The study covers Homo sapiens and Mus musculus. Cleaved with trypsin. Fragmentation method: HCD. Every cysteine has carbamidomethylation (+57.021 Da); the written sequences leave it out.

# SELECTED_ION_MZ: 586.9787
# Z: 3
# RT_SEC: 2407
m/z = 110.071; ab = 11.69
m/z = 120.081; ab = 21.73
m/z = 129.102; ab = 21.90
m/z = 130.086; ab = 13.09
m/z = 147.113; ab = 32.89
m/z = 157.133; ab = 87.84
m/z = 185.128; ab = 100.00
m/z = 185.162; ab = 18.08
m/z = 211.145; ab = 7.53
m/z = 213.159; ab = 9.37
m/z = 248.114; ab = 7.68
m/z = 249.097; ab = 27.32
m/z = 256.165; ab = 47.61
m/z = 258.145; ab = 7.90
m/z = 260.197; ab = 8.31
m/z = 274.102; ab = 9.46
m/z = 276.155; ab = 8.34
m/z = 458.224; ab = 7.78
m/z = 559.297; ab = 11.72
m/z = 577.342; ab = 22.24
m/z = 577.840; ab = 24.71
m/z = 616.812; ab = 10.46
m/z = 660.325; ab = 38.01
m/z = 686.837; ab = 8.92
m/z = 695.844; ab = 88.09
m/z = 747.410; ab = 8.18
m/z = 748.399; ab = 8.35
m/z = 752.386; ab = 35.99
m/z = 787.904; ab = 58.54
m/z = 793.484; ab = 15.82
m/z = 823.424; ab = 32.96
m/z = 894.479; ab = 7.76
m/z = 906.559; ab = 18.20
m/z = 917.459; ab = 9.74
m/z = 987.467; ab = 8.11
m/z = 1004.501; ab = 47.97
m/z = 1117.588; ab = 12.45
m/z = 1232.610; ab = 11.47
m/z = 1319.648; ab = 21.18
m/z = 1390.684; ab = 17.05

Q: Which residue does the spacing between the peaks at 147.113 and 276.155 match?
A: Observed 129.042, residue mass 129.043, matched to glutamate (E).

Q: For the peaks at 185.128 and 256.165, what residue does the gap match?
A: For a gap of 71.037, the match is alanine (A), with residue mass 71.037.

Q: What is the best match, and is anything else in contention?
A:
1. LAALASDISEDRLQEK [very high]

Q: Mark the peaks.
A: {"y1": 147.113, "y2": 276.155, "y8": 1004.501, "y9": 1117.588, "y9++": 559.297, "y10": 1232.610, "y10++": 616.812, "y11": 1319.648, "y11++": 660.325, "y12": 1390.684, "y12++": 695.844, "y13++": 752.386, "y14++": 787.904, "y15++": 823.424, "b2": 185.128, "b3": 256.165, "y1-H2O": 129.102, "y1-NH3": 130.086, "y2-H2O": 258.145, "y8-NH3": 987.467, "y12-H2O++": 686.837, "a2": 157.133, "internal-ASD": 274.102}